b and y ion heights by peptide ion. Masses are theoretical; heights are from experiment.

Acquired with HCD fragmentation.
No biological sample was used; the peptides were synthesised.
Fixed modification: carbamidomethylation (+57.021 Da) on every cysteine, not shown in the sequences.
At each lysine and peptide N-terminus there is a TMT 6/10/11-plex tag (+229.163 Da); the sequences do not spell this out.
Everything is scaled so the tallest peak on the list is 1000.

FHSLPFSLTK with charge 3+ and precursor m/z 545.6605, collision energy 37
257.652 (290) = b2++
301.168 (460) = b3++
357.710 (170) = b4++
376.276 (410) = y1
377.239 (230) = b1
406.237 (60) = b5++
461.284 (70) = y6++
477.323 (970) = y2
479.771 (20) = b6++
514.298 (420) = b2
523.287 (10) = b7++
590.407 (400) = y3
601.330 (900) = b3
677.440 (1000) = y4
714.414 (710) = b4
824.508 (370) = y5
921.561 (280) = y6
958.535 (10) = b6

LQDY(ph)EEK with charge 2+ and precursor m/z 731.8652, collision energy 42
343.254 (940) = b1
376.276 (770) = y1
471.313 (410) = b2
505.318 (380) = y2
586.340 (1000) = b3
634.361 (190) = y3
829.369 (90) = b4
877.391 (170) = y4
958.412 (90) = b5
992.418 (80) = y5
1087.455 (60) = b6

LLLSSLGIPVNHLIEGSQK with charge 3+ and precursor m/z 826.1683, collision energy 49
343.254 (1000) = b1
376.276 (590) = y1
456.338 (710) = b2
504.334 (70) = y2
569.422 (370) = b3
591.366 (40) = y3
648.388 (150) = y4
656.454 (330) = b4
743.486 (380) = b5
777.430 (140) = y5
856.570 (200) = b6
890.514 (100) = y6
913.592 (640) = b7
1003.599 (70) = y7
1026.676 (90) = b8

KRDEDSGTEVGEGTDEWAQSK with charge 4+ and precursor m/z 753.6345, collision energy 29
232.158 (30) = y2++
296.187 (30) = y3++
376.276 (530) = y1
416.231 (30) = b7+++
429.782 (70) = b3++
463.308 (1000) = y2
489.266 (10) = y6++
492.928 (60) = b9+++
494.303 (30) = b4++
525.951 (30) = b10+++
544.958 (60) = b11+++
551.816 (200) = b5++
587.972 (80) = b12+++
591.366 (870) = y3
595.333 (30) = b6++
606.979 (60) = b13+++
623.843 (30) = b7++
640.662 (30) = b14+++
662.403 (840) = y4
674.367 (70) = b8++
679.004 (290) = b15+++
722.018 (130) = b16+++
738.888 (550) = b9++
784.045 (50) = b17+++
788.423 (390) = b10++
807.724 (40) = b18+++
816.933 (240) = b11++
848.483 (200) = y5
858.556 (60) = b3
881.455 (440) = b12++
909.965 (180) = b13++
960.489 (100) = b14++
977.525 (40) = y6
1018.003 (770) = b15++
1082.524 (840) = b16++
1092.552 (50) = y7
1102.626 (100) = b5
1175.564 (90) = b17++
1211.082 (90) = b18++
1476.769 (20) = b9

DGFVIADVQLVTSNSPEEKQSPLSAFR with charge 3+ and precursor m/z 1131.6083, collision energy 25
175.119 (333) = y1
345.197 (333) = b1
549.287 (333) = b3
631.875 (333) = y9++
648.355 (667) = b4
690.393 (333) = y6
696.396 (333) = y10++
761.440 (500) = b5
777.425 (167) = y7
809.444 (500) = y12++
832.477 (333) = b6
852.960 (167) = y13++
909.981 (167) = y14++
947.504 (1000) = b7
953.497 (167) = y15++
1004.021 (333) = y16++
1046.572 (333) = b8
1053.555 (167) = y17++

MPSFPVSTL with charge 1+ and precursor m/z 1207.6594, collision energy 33
233.150 (20) = y2
320.182 (50) = y3
361.211 (1000) = b1
458.263 (90) = b2
516.303 (440) = y5
545.295 (440) = b3
663.371 (120) = y6
692.364 (870) = b4
789.417 (70) = b5
847.456 (240) = y8
888.485 (200) = b6
975.517 (120) = b7
1076.565 (60) = b8

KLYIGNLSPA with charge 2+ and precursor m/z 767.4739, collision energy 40
187.108 (740) = y2
274.140 (80) = y3
517.344 (410) = b5++
574.366 (1000) = b6++
587.428 (230) = b1
630.908 (100) = b7++
674.424 (40) = b8++
700.512 (140) = b2
863.576 (170) = b3
976.660 (70) = b4
1033.681 (50) = b5
1147.724 (190) = b6
1260.808 (20) = b7

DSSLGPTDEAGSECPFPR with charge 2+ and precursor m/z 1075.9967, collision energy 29
175.119 (152) = y1
272.172 (152) = y2
345.197 (609) = b1
432.229 (152) = b2
516.293 (261) = y4
519.261 (500) = b3
632.345 (587) = b4
676.324 (478) = y5
689.367 (609) = b5
887.467 (261) = b7
949.420 (217) = y8
1002.494 (870) = b8
1020.457 (326) = y9
1131.537 (304) = b9
1149.499 (935) = y10
1202.574 (109) = b10
1259.595 (87) = b11
1264.526 (130) = y11
1346.627 (130) = b12
1365.574 (109) = y12
1462.627 (478) = y13
1475.670 (391) = b13
1519.648 (1000) = y14
1632.732 (174) = y15
1635.701 (109) = b14
1719.764 (217) = y16
1806.796 (283) = y17
1879.822 (87) = b16

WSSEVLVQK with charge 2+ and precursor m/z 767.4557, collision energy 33
376.276 (940) = y1
416.250 (840) = b1
503.282 (360) = b2
504.334 (1000) = y2
590.314 (160) = b3
603.403 (650) = y3
716.487 (550) = y4
719.356 (690) = b4
815.555 (280) = y5
818.425 (600) = b5
931.509 (510) = b6
944.598 (100) = y6
1030.577 (360) = b7
1118.662 (360) = y8
1158.636 (140) = b8

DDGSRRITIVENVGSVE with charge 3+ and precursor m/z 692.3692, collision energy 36
148.060 (877) = y1
247.129 (726) = y2
334.161 (27) = y3
345.197 (329) = b1
458.744 (96) = b6++
460.224 (644) = b2
622.351 (137) = b9++
671.886 (192) = b10++
736.415 (370) = y13++
779.931 (123) = y14++
793.428 (1000) = b12++
808.442 (260) = y15++
842.963 (164) = b13++
865.955 (82) = y16++
871.473 (534) = b14++
914.989 (329) = b15++

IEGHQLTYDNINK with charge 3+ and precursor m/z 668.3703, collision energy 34
333.692 (140) = b4++
343.254 (30) = b1
376.276 (130) = y1
397.722 (1000) = b5++
454.264 (280) = b6++
472.297 (70) = b2
490.319 (550) = y2
504.787 (140) = b7++
529.318 (110) = b3
586.319 (30) = b8++
603.403 (130) = y3
643.833 (200) = b9++
666.377 (370) = b4
700.854 (140) = b10++
717.446 (200) = y4
757.396 (30) = b11++
794.436 (80) = b5
832.473 (190) = y5
907.520 (40) = b6
995.536 (140) = y6
1008.568 (20) = b7
1096.584 (120) = y7
1209.668 (40) = y8

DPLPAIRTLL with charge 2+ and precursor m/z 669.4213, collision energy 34
245.186 (30) = y2
345.197 (1000) = b1
392.258 (20) = y7++
442.250 (40) = b2
496.808 (190) = b7++
502.335 (20) = y4
547.332 (60) = b8++
555.334 (230) = b3
603.874 (80) = b9++
723.424 (130) = b5
783.509 (180) = y7
836.508 (70) = b6
896.593 (20) = y8
993.646 (870) = y9